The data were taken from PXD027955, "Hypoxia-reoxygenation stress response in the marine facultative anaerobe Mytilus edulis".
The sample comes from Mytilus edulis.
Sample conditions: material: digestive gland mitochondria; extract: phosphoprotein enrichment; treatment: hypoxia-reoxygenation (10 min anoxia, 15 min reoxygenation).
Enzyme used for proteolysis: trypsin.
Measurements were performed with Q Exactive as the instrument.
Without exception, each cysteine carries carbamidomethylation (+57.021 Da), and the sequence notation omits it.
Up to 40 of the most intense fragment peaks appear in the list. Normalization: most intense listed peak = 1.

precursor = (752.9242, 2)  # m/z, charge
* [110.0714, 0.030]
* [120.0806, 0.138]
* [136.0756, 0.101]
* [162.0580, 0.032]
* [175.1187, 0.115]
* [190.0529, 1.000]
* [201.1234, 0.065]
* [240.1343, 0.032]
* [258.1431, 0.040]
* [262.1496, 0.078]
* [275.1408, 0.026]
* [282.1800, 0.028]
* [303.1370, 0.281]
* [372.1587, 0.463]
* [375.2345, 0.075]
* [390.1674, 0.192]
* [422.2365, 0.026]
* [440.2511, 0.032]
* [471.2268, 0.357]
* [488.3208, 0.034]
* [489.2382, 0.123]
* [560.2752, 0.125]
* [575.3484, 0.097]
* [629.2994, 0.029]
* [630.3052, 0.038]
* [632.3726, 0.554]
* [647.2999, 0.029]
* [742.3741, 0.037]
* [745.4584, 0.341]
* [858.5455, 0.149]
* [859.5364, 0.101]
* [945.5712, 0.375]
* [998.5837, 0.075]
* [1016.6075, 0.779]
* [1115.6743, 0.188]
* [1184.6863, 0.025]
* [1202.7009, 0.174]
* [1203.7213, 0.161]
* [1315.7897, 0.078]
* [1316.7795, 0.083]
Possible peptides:
1. [Acetyl]-M[Oxidation]LSVASLLGSLLSR: high, 99%
Elemental formula: C65H117N17O21S
Theoretical neutral mass: 1503.8331 Da
Explained intensity: 89%
Cleavages seen: 13 of 13
Protein match: ATP-dependent (S)-NAD(P)H-hydrate dehydratase (MEDL_22262, A0A8S3RT37)
Organism: Mytilus edulis
Observed mass: 1503.834 Da
Stretches of unproven order: none
Explained peaks:
- y1, 175.1187
- y2, 262.1496
- y3, 375.2345
- y4, 488.3208
- y5, 575.3484
- y6, 632.3726
- y7, 745.4584
- y8, 858.5455
- y9, 945.5712
- y10, 1016.6075
- y11, 1115.6743
- y12, 1202.7009
- y13, 1315.7897
- b1, 190.0529
- b2, 303.1370
- b3, 390.1674
- b4, 489.2382
- b5, 560.2752
- b6, 647.2999
- y10-H2O, 998.5837
- y12-H2O, 1184.6863
- b3-H2O, 372.1587
- b4-H2O, 471.2268
- b6-H2O, 629.2994
- b7-H2O, 742.3741
- a1, 162.0580
- a2, 275.1408
- internal LS, 201.1234
- internal SVA-H2O, 240.1343
- internal SVA, 258.1431